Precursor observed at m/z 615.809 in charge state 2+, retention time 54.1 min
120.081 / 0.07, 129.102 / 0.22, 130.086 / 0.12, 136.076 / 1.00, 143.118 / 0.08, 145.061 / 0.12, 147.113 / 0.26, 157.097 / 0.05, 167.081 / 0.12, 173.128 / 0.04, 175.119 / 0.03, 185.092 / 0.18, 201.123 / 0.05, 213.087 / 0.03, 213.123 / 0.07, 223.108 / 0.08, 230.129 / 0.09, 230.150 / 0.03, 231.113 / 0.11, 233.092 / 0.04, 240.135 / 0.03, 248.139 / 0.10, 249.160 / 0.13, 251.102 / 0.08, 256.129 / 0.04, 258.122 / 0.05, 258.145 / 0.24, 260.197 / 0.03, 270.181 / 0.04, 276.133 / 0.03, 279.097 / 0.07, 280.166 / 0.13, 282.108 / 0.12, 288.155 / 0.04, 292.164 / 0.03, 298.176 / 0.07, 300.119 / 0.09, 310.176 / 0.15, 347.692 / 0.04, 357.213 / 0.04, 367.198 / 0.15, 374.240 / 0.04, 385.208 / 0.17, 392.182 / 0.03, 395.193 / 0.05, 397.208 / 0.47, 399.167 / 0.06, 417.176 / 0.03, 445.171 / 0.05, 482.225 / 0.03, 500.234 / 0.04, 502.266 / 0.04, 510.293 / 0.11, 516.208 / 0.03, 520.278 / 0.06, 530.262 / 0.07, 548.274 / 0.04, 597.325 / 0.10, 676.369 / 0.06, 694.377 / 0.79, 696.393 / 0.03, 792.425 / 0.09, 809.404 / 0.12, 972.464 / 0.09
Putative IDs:
1) SGLYDPSISYK picked at isotope +1 (very likely)
2) QFYPGTYNLK (long shot)
Calculated monoisotopic mass: 1228.5976 Da
Measured neutral mass: 1229.603 Da (M+1 peak)
Ion assignments under the best match: {"Imm-Y": 136.076, "y(6)+": 694.377, "y(3)+": 397.208, "y(1)+": 147.113, "b(3)+": 258.145, "y(1)-H2O+": 129.102, "int(PS)": 185.092, "int(PSIS)": 385.208, "y(2)+": 310.176, "int(PSI-H2O)": 280.166, "y(1)-NH3+": 130.086, "y(7)+": 809.404, "b(2)+": 145.061, "int(DPS-H2O)": 282.108, "int(PS-H2O)": 167.081, "y(4)+": 510.293, "y(5)+": 597.325, "y(8)+": 972.464, "int(DPS)": 300.119, "int(SY)": 251.102, "int(SY-CO)": 223.108, "int(PSI)": 298.176, "int(YD)": 279.097, "y(6)-H2O+": 676.369, "int(SI)": 201.123, "int(PS-CO)": 157.097, "int(SY-H2O)": 233.092, "int(PSISY)": 548.274, "int(SIS)": 288.155, "int(SI-CO)": 173.128, "y(6)++": 347.692, "int(DP)": 213.087, "y(2)-H2O+": 292.164, "a(3)+": 230.150, "int(LYD)": 392.182, "b(3)-H2O+": 240.135}

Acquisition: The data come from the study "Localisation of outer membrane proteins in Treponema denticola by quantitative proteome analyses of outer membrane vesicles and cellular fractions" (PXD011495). The sample analysed here came from Treponema denticola ATCC 35405. Recorded for this sample: strain: ATCC 35405. enzyme=trypsin. MS used: Q Exactive.